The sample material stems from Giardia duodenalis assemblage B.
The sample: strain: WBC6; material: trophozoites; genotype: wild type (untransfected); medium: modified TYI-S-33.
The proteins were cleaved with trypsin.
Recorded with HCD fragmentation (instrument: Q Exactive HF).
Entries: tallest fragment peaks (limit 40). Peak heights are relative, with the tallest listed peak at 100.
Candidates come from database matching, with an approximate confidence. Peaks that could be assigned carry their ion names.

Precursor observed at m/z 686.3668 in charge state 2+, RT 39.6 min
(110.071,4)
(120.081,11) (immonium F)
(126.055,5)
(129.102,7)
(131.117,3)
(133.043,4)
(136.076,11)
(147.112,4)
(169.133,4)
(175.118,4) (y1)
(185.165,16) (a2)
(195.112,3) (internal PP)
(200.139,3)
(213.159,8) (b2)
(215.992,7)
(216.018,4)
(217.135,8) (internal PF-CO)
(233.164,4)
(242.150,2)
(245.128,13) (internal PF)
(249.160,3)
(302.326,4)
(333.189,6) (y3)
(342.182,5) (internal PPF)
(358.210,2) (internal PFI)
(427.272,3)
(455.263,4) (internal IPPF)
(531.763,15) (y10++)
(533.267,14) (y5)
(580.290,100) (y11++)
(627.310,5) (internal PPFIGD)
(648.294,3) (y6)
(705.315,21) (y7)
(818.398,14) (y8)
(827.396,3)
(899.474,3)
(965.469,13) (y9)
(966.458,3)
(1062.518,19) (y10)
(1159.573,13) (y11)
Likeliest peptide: VIPPFIGDAETGR, 0.99
Chemical formula: C62H98N16O19 | Calculated mass: 1370.7194 Da | Precursor error: -0.3 ppm | Intensity explained: 79% | Bonds covered: 9 of 12 | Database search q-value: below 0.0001 | Precursor neutral mass: 1370.719 Da